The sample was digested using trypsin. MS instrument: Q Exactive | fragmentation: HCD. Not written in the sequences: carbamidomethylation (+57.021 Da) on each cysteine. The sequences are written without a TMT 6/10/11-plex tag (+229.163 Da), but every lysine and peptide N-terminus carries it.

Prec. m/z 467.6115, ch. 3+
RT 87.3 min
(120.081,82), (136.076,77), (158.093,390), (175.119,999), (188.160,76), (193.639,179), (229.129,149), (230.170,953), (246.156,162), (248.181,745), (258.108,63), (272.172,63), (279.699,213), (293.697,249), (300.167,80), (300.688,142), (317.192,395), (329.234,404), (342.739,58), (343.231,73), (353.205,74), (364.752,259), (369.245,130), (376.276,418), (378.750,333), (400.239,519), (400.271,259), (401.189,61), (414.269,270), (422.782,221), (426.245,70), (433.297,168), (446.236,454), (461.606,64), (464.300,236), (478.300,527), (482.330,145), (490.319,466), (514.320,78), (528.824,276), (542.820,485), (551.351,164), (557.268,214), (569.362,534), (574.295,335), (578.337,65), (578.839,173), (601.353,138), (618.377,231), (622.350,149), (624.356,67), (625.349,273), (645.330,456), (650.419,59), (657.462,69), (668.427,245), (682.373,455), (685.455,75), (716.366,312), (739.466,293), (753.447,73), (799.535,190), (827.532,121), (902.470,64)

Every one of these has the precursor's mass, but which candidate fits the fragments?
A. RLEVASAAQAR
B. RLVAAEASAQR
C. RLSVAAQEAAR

Which one? C, RLSVAAQEAAR. Matches (b and y ions) = 5 for A, 3 for B and 18 for C.

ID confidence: confident, 99%
Explained peaks: 158.093 y1-17, 175.119 y1, 193.639 b1(2+), 229.129 y2-17, 230.170 tag ion, 246.156 y2, 258.108 internal QE, 293.697 b3(2+), 300.167 y3-17, 317.192 y3, 343.231 b4(2+), 378.750 b5(2+), 414.269 b6(2+), 446.236 y4, 461.606 precursor-18(3+), 478.300 b7(2+), 482.330 b2-17, 542.820 b8(2+), 557.268 y5-17, 569.362 b3-17, 574.295 y5, 578.337 b9(2+), 645.330 y6, 657.462 a4, 668.427 b4-17, 685.455 b4, 716.366 y7, 739.466 b5-17, 799.535 a6, 827.532 b6, 902.470 y9